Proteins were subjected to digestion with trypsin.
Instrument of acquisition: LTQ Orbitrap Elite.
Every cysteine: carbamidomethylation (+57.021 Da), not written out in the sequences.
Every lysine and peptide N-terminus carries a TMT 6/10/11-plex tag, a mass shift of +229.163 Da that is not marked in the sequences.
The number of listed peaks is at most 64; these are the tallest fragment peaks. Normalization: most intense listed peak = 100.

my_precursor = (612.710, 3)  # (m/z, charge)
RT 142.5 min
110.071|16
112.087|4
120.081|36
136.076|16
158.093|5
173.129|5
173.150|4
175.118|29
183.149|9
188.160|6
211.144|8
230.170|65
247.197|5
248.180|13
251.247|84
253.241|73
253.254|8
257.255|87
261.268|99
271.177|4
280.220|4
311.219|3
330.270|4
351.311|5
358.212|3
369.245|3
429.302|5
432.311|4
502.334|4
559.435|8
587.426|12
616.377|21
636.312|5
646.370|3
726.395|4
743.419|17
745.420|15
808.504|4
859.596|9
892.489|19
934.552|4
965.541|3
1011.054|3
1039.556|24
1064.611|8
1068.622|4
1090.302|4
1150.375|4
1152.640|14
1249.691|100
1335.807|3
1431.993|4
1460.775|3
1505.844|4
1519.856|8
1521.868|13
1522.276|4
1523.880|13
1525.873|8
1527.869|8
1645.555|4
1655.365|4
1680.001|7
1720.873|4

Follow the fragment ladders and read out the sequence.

Since the precursor at m/z 612.710 has charge 3+, its neutral mass is 1835.108 Da.

In the y series, reading runs from the C-terminus and begins at water plus a proton (19.018):
y1 175.118: +156.100 = R
y? 502.334: +327.216 = a gap that this step does not resolve
y? 616.377: +114.043 = maybe N, or G + G
y? 745.420: +129.043 = E
y? 892.489: +147.069 = F
y? 1039.556: +147.067 = F
y? 1152.640: +113.084 = L/I
y? 1249.691: +97.051 = P
Taking the last y ion from MH+ leaves 586.42 = K(+229.16) with the terminal +229.16

Combined: KPLFFE{114.043}{327.216}R. These steps give only the mass of each gap. I and L are not distinguished.

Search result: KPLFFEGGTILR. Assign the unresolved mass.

114.043 Da is GG, whose residues add up to 114.043.
327.216 Da is TIL, whose residues add up to 327.216.
Calculated mass 1835.107 Da; observed 1835.108 Da.

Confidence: 99%
What each peak is: 1249.691 y11; 230.170 whole tag; 120.081 immonium F; 175.118 y1; 1039.556 y9; 616.377 y6; 892.489 y8; 745.420 y7; 1152.640 y10; 587.426 b1; 559.435 a1; 158.093 y1-NH3; 271.177 y2-NH3; 502.334 y4; 112.087 immonium R-NH3; 358.212 int. PLF